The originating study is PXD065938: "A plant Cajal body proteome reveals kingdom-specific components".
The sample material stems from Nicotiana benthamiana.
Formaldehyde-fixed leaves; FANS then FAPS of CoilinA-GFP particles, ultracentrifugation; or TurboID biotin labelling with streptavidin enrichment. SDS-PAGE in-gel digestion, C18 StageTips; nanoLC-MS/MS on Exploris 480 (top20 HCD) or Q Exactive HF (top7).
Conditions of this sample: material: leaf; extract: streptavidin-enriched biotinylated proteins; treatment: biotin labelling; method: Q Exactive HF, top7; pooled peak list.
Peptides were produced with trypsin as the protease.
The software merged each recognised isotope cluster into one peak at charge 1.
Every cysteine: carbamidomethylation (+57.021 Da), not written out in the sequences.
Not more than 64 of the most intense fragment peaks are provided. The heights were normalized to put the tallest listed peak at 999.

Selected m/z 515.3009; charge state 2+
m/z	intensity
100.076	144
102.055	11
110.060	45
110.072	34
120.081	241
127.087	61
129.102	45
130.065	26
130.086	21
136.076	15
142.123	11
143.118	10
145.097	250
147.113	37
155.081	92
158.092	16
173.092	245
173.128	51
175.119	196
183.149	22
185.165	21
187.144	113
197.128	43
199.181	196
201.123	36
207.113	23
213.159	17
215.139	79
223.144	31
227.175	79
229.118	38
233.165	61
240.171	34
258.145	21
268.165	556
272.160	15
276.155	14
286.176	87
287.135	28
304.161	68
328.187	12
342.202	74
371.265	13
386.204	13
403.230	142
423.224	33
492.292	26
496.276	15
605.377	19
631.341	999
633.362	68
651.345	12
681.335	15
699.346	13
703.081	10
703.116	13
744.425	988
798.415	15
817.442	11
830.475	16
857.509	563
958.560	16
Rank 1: ATLLDLVER
How sure: almost certain
Intensity explained: 80%; Cleavages seen: 7 of 8; Protein match: Uncharacterized protein LOC104218783 (LOC104218783, A0A1U7VMS2); Protein positions: 195-203; Observed mass: 1028.587 Da; Order not fixed by the main ion series: D5-L6
Peak labels:
imm E 102.055
a2+ 145.097
b2-H2O+ 155.081
y1-NH3+ 158.092
b2+ 173.092
y1+ 175.119
int LV-CO 185.165
int TL-CO 187.144
int TL-H2O 197.128
int LL-CO 199.181
int LD-CO 201.123
int LV 213.159
int TL 215.139
int LL 227.175
int LD 229.118
b3-H2O+ 268.165
b3+ 286.176
y2-NH3+ 287.135
y2+ 304.161
int DLV 328.187
int LLD 342.202
y3-NH3+ 386.204
y3+ 403.230
b5-H2O+ 496.276
y5+ 631.341
y6+ 744.425
y7+ 857.509
y8+ 958.560